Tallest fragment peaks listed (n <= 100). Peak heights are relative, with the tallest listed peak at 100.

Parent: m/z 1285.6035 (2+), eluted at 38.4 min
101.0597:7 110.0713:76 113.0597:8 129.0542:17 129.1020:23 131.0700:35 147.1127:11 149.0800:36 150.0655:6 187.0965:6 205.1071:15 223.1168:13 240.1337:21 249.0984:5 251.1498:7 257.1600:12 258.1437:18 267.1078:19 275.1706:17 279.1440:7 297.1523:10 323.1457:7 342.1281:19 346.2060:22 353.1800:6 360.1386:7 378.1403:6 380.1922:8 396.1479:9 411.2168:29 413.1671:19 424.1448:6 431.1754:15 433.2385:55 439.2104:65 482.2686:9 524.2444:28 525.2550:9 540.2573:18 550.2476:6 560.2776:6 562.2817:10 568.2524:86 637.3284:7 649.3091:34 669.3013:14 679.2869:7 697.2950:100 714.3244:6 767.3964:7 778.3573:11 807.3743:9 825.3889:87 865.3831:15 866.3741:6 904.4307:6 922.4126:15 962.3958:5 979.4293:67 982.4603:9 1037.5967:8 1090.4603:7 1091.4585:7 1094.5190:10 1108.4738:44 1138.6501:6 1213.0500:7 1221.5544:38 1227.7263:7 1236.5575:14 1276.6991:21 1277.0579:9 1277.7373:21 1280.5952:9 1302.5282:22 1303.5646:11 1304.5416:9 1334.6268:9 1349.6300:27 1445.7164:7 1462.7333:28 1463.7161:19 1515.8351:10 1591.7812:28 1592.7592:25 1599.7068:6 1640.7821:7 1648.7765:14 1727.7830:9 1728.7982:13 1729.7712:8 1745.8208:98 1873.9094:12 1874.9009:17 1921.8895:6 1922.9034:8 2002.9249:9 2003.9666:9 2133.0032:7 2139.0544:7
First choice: GMLHEEKPGEQILEGGSESESAQK
Conf.: confident
Error: -1.6 ppm
Matched intensity: 70%
Backbone bonds with an ion: 17 of 23
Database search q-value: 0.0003
Taxon: Homo sapiens
Residues the ladder does not order: G1-H4, P8-Q11
Fragment matches: y1 147.1127; y2 275.1706; y3 346.2060; y4 433.2385; y5 562.2817; y6 649.3091; y7 778.3573; y8 865.3831; y9 922.4126; y10 979.4293; y11 1108.4738; y12 1221.5544; y13 1334.6268; y17 1745.8208; y18 1873.9094; y19 2002.9249; b4 439.2104; b5 568.2524; b6 697.2950; b7 825.3889; b11 1236.5575; b12 1349.6300; b13 1462.7333; b14 1591.7812; b15 1648.7765; b18 1921.8895; y1-18 129.1020; y2-18 257.1600; y2-17 258.1437; y10-17 962.3958; y11-18 1090.4603; y11-17 1091.4585; y17-18 1727.7830; y17-17 1728.7982; b5-18 550.2476; b6-18 679.2869; b7-18 807.3743; b8-18 904.4307; b13-17 1445.7164; a4 411.2168; a5 540.2573; a6 669.3013; internal-HE-18 249.0984; internal-LH 251.1498; internal-HE 267.1078; internal-HEE-18 378.1403; internal-LHE 380.1922; internal-HEE 396.1479; internal-HEEK 524.2444; immonium H 110.0713; y18 isotope 1874.9009; b18 isotope 1922.9034

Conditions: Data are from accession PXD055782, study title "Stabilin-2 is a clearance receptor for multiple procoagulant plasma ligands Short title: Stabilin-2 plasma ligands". The sample was sourced from Homo sapiens. Experimental condition: material: cultured cells incubated with human plasma; treatment: human plasma and biotin (TurboID proximity labeling); extract: streptavidin pull-down of biotinylated proteins. Protease for the digest: trypsin. Run on Q Exactive, fragmented with HCD.